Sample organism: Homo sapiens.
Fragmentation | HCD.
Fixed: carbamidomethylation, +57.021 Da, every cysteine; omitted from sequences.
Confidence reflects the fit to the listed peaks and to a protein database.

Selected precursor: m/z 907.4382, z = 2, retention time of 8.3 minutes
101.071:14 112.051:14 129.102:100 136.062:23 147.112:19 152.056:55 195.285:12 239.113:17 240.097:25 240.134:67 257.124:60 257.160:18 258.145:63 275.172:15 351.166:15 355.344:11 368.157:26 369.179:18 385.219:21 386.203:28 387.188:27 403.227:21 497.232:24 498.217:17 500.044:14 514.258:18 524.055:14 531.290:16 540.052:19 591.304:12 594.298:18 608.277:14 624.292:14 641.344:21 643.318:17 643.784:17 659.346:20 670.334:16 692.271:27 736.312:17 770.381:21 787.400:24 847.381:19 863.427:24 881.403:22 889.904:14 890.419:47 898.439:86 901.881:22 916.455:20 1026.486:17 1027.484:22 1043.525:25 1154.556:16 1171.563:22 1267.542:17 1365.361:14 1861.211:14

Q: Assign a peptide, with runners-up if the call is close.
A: EKEQQQQQQQQQQK, probability 99%

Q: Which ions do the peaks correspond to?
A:
Q immonium: 101.071
y1-H2O+: 129.102
y1+: 147.112
b2-H2O+: 240.134
internal-QQ: 257.124
y2-H2O+: 257.160
b2+: 258.145
y2+: 275.172
b3-H2O+: 369.179
y3-H2O+: 385.219
y3-NH3+: 386.203
b3+: 387.188
y3+: 403.227
b4-H2O+: 497.232
b4-NH3+: 498.217
y4-NH3+: 514.258
y4+: 531.290
y5+: 659.346
y6-NH3+: 770.381
y6+: 787.400
b7-H2O+: 881.403
precursor-H2O++: 898.439
y8-NH3+: 1026.486
b8+: 1027.484
y8+: 1043.525
y9-NH3+: 1154.556
y9+: 1171.563

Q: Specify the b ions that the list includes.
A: b2, b3 and b8.

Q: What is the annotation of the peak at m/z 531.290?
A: Peak m/z 531.290 -> y4+: the last 4 residues (QQQK), charge 1+.